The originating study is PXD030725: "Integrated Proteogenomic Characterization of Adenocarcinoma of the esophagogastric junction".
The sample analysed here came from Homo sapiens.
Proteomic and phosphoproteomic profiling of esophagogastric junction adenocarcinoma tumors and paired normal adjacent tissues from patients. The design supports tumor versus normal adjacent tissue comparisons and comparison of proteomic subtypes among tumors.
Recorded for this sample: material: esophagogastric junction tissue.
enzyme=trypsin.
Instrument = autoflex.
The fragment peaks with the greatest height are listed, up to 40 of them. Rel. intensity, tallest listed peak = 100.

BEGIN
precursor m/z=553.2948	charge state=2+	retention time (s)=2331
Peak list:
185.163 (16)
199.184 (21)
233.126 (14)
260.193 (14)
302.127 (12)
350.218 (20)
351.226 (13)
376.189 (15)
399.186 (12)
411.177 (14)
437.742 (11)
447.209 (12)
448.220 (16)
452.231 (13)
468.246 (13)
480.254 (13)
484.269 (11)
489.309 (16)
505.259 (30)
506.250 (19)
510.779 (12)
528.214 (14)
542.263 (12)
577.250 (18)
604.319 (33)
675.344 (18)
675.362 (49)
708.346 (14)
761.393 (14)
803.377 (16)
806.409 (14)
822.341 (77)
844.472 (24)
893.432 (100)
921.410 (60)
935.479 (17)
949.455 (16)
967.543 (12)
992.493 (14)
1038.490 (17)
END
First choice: LVSMAVAVC[+57.0215]R
Confidence: very strong, 99%
Modified residues: carbamidomethylation on C9; Chemical formula: C46H84N14O13S2; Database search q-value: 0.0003; Source protein: Integrator complex subunit 15 (INTS15, Q96N11); Organism: Homo sapiens; Stretches of unproven order: A7-R10
Labelled peaks:
893.432: y8
675.362: y6
604.319: y5
505.259: y4
185.163: a2
992.493: y9
806.409: y7